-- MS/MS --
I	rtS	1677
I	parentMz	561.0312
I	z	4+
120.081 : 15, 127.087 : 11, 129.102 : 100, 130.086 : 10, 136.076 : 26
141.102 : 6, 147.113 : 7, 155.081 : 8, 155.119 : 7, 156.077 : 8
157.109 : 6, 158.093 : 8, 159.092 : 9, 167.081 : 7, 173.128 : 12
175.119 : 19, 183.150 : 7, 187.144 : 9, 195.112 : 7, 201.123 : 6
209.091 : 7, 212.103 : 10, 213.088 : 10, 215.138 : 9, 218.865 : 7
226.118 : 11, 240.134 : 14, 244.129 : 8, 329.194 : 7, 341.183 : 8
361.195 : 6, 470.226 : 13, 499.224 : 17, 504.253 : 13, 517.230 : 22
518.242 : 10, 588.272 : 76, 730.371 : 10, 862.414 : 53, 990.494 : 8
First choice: RGESSAPPPDKEKPNFGNTGR (probable)
Theoretical neutral mass: 2240.0934 Da
Backbone bonds with an ion: 7 of 20
Explained peaks:
m/z 588.272: b6
m/z 862.414: y8
m/z 517.230: b5
m/z 175.119: y1
m/z 499.224: b5-H2O
m/z 120.081: imm. F
m/z 470.226: internal PDKE
m/z 504.253: y5
m/z 730.371: y13^2
m/z 158.093: y1-NH3
m/z 341.183: internal PDK
m/z 990.494: y9
m/z 157.109: y1-H2O

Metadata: Sample details: material: conidial surface peptides (trypsin shaving); medium: potato dextrose agar. Proteolysis was carried out with trypsin. Instrument: Q Exactive HF.